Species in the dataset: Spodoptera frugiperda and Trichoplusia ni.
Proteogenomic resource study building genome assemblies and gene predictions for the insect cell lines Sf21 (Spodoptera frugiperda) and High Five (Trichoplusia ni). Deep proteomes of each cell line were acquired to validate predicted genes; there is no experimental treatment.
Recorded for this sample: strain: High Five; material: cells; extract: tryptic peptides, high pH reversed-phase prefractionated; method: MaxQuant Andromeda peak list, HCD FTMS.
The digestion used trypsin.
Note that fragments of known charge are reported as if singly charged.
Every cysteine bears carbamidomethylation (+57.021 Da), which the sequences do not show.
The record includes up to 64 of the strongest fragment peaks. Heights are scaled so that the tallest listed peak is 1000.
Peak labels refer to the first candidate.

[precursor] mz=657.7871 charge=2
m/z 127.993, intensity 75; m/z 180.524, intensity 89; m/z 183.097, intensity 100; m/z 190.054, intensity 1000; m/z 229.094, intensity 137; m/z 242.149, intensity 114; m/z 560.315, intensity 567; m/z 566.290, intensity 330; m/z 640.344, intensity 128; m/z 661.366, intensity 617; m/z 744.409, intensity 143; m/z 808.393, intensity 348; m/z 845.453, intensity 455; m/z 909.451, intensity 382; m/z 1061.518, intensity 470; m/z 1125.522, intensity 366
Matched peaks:
560.315: y(5)
661.366: y(6)
808.393: y(7)
909.451: y(8)
1125.522: y(10)
190.054: b(1)
845.453: y(8)-CH4SO
1061.518: y(10)-CH4SO
242.149: int. QI
Interpretation: [Acetyl]-M[Oxidation]DTTM[Oxidation]TGSQIR
Probability correct: 0.99
PTMs: acetylation on the N-terminus, oxidation on M1 and oxidation on M5; Formula: C50H87N15O22S2; Theoretical neutral mass: 1313.5592 Da; Matched intensity: 81%; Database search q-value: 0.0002; Protein: Alanine--tRNA ligase (LOC113501557, A0A7E5WDQ2); Residues: 1-11; Species: Trichoplusia ni